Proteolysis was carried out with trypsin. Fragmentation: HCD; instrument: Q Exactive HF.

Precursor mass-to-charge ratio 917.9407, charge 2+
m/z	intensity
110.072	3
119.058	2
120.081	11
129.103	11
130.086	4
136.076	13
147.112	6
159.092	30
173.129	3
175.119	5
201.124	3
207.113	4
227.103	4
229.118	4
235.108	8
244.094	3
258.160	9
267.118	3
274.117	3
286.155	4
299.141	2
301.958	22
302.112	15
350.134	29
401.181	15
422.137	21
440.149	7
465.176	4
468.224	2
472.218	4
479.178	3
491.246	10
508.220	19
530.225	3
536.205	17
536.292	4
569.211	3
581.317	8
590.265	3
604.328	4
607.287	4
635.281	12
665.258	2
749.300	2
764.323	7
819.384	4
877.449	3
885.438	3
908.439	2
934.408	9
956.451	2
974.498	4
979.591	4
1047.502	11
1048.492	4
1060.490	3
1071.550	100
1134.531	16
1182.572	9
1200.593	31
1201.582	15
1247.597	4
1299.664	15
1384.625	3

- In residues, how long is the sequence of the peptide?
  Residue count: 15.

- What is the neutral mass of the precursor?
  It comes to 1833.867 Da, via (m/z − 1.00728) × 2.

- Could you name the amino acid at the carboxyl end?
  K (lysine).

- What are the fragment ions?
  y1-H2O 129.103
y1-NH3 130.086
immonium Y 136.076
y1 147.112
immonium W 159.092
int(VE-CO) 201.124
a2 207.113
int(EP) 227.103
int(VE) 229.118
b2 235.108
int(QD) 244.094
int(WV-CO) 258.160
int(DW-CO) 274.117
int(WV) 286.155
int(DW) 302.112
b3 350.134
int(DWV) 401.181
int(YDW) 465.176
y4 491.246
int(DWVE) 530.225
y5 604.328
a5 607.287
b5 635.281
b6 764.323
y7 877.449
y8 974.498
y9 1071.550
y10-H2O 1182.572
y10 1200.593
y11 1299.664

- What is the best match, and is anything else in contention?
  AYDWVEPPC[+57.0215]IITQDK
Match confidence: confident

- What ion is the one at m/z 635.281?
  The ion at m/z 635.281 is b5, corresponding to the first 5 residues (AYDWV), charge 1+.

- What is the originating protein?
  Plant cysteine oxidase 3 (PCO3, Q1G3U6), residues 151 to 165; it is shared, with other genes numbering 1.

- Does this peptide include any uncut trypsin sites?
  No site was missed.